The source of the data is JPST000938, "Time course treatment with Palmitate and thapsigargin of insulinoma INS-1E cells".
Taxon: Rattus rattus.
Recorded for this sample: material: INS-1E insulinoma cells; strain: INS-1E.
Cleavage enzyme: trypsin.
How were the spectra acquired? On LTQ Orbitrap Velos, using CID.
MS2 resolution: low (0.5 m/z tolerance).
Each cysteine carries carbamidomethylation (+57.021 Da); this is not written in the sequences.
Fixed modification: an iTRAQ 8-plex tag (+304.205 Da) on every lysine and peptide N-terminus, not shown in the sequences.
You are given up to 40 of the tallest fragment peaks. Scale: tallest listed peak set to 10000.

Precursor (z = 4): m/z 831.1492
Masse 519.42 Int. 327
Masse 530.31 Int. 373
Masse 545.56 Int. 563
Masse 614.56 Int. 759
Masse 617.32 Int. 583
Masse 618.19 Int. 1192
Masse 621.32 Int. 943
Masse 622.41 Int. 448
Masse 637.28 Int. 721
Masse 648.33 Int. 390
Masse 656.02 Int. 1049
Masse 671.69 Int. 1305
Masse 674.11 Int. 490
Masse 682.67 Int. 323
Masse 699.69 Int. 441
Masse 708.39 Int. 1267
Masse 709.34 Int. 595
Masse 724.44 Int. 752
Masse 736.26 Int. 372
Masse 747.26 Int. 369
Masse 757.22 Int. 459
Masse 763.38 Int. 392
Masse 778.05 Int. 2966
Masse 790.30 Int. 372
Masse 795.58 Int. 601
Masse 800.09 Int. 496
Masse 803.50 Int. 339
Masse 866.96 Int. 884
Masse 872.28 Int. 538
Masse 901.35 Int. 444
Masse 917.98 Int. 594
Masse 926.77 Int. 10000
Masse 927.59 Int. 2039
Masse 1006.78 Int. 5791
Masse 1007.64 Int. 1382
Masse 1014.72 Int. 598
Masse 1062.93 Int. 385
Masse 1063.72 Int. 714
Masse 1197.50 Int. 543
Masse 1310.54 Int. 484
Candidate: CGVSP(ox)SCELCPNQDGIFKETDAGR - speculative
Neutral mass: 3320.568 Da
Peak assignments: y14++ 926.77, y15++ 1006.78, y15+++ 671.69, b4+ 708.39, y14+++ 618.19, b9++ 656.02, b3+ 621.32, y8++ 614.56, b4+ 13C 709.34, b8+ 1197.50, b9+ 1310.54, b3+ 13C 622.41, y6+ 648.33, y5+ 519.42